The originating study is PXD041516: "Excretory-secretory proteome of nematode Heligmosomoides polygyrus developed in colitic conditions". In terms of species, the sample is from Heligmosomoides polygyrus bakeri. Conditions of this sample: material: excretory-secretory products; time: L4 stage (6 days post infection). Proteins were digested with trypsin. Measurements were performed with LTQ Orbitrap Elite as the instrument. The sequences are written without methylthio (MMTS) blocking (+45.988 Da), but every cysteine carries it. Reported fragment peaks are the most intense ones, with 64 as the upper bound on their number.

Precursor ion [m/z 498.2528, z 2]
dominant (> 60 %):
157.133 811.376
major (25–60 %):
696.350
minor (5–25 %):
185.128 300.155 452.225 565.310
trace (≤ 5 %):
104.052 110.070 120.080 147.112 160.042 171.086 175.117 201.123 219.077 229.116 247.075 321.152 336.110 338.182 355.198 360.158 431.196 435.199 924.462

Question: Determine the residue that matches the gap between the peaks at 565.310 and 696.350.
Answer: The spacing comes out at 131.040. That corresponds to methionine (M), residue mass 131.040.

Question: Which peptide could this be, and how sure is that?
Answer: ALDMINYR
Est. probability: 99%

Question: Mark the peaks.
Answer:
104.052 → Imm-M
157.133 → a2
175.117 → y1
185.128 → b2
247.075 → internal DM
300.155 → b3
338.182 → y2
360.158 → internal LDM
431.196 → b4
435.199 → y3-NH3
452.225 → y3
565.310 → y4
696.350 → y5
811.376 → y6
924.462 → y7

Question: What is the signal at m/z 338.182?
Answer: The m/z 338.182 peak is y2, meaning the last 2 residues (YR), charge 1+.

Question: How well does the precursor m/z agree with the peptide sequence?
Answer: Error in ppm: +0.4 (calculated m/z 498.2526).